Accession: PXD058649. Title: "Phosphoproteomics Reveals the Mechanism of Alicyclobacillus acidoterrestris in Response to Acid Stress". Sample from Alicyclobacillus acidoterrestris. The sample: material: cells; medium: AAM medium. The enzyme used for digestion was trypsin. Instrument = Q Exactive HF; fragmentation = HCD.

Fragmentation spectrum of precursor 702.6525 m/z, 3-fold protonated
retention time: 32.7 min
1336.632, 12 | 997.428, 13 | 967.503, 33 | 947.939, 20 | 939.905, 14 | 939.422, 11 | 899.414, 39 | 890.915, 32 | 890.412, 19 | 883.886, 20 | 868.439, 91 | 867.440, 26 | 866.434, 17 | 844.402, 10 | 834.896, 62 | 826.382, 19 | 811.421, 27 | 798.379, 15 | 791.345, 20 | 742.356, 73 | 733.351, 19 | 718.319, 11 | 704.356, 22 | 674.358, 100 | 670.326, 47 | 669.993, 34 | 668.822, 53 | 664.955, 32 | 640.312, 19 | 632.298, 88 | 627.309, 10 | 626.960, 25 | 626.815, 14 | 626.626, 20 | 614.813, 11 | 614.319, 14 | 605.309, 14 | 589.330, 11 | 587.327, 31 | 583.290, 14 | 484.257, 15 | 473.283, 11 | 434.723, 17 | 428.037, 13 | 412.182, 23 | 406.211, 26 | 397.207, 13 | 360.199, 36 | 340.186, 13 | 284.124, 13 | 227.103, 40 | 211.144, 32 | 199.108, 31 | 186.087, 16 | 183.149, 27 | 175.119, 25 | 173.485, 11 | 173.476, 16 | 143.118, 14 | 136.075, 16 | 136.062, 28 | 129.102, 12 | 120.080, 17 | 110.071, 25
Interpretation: LPEGQFGNS(ph)EVGHSNIGAGR (99%)
Modifications: phosphorylation on S9; Formula: C85H133N28O33P; Explained intensity: 67%; Backbone bonds with an ion: 13 of 19; Source protein: 2,3-bisphosphoglycerate-independent phosphoglycerate mutase (gpmI, T0D0V9); Position in protein: 66-85; Precursor neutral mass: 2104.936 Da
Ions assigned:
  175.12 y_1
  360.20 y_4
  473.28 y_5
  587.33 y_6
  674.36 y_7
  811.42 y_8
  406.21 y_8++
  868.44 y_9
  434.72 y_9++
  967.50 y_10
  484.26 y_10++
  791.35 y_15++
  883.89 y_17++
  664.96 y_19+++
  211.14 b_2
  340.19 b_3
  397.21 b_4
  583.29 y_12-H3PO4++
  640.31 y_13-H3PO4++
  1336.63 y_14-H3PO4
  668.82 y_14-H3PO4++
  742.36 y_15-H3PO4++
  834.90 y_17-H3PO4++
  899.41 y_18-H3PO4++
  947.94 y_19-H3PO4++
  183.15 a_2
  669.99 precursor-H3PO4+++
  186.09 int. GQ
  199.11 int. PE-CO
  227.10 int. PE
  284.12 int. PEG
  412.18 int. PEGQ
  110.07 imm H
  120.08 imm F
  670.33 precursor-H3PO4+++ isotope